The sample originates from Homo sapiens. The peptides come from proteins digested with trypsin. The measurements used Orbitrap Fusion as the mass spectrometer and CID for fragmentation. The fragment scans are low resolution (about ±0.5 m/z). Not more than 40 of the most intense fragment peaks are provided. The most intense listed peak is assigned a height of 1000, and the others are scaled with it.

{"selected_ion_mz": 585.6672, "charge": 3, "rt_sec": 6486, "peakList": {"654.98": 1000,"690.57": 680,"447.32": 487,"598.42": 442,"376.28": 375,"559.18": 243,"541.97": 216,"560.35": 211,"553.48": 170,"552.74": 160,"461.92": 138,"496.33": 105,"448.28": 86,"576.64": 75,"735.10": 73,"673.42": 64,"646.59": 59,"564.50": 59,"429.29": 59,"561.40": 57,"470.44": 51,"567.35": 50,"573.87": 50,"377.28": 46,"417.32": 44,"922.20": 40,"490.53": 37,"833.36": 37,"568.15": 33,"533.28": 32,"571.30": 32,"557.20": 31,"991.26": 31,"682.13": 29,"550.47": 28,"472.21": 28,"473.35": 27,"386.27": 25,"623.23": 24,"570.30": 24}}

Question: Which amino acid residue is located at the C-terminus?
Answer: Lysine, written K.

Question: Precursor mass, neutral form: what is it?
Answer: Result 1753.980 Da; calc: (m/z − 1.00728) × 3.

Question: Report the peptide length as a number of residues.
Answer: The peptide has 11 residues.

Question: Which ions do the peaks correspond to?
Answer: y1 +K(+229.16) (376.28), y2 +A (447.32), y4 +LL (673.42), y5^2+ +C(+57.02) (417.32), b3 +(+229.16)-SYS (567.35), b6^2+ +QNL (461.92), b7^2+ +C(+57.02) (541.97), b8^2+ +L (598.42), b9^2+ +L (654.98), b10^2+ +A (690.57), y2-18 (429.29), y1 isotope (377.28), y2 isotope (448.28)

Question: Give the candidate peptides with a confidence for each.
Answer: (+229.16)-SYSQNLC(+57.02)LLAK(+229.16) (prob. 99%)

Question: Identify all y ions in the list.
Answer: y1, y2, y4 and y5.

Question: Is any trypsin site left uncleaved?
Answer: Missed cleavages: none.

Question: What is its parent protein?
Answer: Histone acetyltransferase KAT5 (KAT5, Q92993), residues 311 to 321.